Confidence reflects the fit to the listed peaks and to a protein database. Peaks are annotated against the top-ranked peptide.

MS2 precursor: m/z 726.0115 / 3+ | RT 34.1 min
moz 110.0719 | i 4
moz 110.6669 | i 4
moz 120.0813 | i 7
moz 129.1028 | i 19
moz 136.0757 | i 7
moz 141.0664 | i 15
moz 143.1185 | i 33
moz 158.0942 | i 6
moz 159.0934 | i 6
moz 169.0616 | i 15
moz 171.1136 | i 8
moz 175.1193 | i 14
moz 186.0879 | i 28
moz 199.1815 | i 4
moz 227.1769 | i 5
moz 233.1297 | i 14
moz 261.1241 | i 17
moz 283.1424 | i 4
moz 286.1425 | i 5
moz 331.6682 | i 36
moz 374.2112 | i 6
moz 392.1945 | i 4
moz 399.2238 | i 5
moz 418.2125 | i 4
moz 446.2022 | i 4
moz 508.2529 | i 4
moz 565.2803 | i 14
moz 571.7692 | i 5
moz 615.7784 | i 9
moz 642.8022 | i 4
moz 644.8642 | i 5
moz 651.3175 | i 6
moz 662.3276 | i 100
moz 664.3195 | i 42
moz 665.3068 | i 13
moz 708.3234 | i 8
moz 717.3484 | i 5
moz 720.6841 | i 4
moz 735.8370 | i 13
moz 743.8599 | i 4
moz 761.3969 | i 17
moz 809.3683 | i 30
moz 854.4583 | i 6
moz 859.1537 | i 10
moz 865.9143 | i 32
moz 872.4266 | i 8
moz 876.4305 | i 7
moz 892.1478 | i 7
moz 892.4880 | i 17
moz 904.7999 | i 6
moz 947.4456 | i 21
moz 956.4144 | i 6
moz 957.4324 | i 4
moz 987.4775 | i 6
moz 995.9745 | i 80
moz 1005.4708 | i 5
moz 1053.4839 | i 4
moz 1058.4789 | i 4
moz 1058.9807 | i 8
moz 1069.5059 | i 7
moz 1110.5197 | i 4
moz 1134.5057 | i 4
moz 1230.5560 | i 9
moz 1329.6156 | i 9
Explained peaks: 120.0813 (F immonium); 136.0757 (Y immonium); 158.0942 (a2); 159.0934 (W immonium); 169.0616 (b2-NH3); 175.1193 (y1); 186.0879 (b2); 233.1297 (internal-PY-CO); 261.1241 (internal-PY); 283.1424 (b3); 331.6682 (y6++); 374.2112 (internal-PYI); 418.2125 (a4); 446.2022 (b4); 508.2529 (y4); 565.2803 (y5); 642.8022 (y11++); 662.3276 (y6); 664.3195 (y16+++); 708.3234 (b11++); 735.8370 (y12++); 761.3969 (y7); 809.3683 (y13++); 865.9143 (y14++); 876.4305 (y8); 947.4456 (y15++); 995.9745 (y16++); 1005.4708 (y9)
Leading candidate: ANPYIFWKEEDVPGGFER with a sodium ion in place of a proton (+21.982 Da); the site is not settled (confidence 90%)
Protein match: Dissimilatory sulfite reductase alpha subunit (SAMN02745219_00872, A0A1M6D9M2) | Location: 443-460 | Neutral mass: 2175.013 Da

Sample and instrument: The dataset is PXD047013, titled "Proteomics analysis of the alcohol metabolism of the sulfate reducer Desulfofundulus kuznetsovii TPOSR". organism=Desulfofundulus sp. TPOSR. Sample details: strain: TPOSR (DSM 110707); genome: GCF_011393055.1; material: cells; treatment: lactate (20 mM) as electron donor; time: mid-exponential phase. The sample was digested using trypsin. Instrument: Orbitrap Exploris 480, HCD.